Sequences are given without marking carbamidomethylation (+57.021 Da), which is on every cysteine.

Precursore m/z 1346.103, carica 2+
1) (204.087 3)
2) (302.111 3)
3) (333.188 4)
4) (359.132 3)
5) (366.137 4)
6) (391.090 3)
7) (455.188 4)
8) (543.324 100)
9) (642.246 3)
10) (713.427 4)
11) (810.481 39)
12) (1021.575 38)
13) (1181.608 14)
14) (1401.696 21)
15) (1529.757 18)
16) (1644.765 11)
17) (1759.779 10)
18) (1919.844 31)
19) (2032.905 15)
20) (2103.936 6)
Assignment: WDGQTAICDDGAGYCPNPGIPIGTR
Posterior probability: 0.99
Not ruled out: none
PTMs: only the fixed ones | Theoretical neutral mass: 2690.1853 Da | Bonds covered: 15 of 24 | Neutral mass: 2690.191 Da | Order not fixed by the main ion series: W1-D2, Q4-T5, G11-A12, G13-Y14, P16-N17, G19-I20, P21-I22, G23-R25
Peaks accounted for: 543.324 y5; 810.481 y8; 1021.575 y10; 1919.844 y18; 1401.696 y13; 1529.757 y15; 2032.905 y19; 1181.608 y11; 1644.765 y16; 1759.779 y17; 2103.936 y20; 333.188 y3; 713.427 y7; 642.246 b6-NH3; 302.111 b2; 359.132 b3; 391.090 int. CDD

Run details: The proteins were cleaved with trypsin. Analysis was carried out on Q Exactive Plus.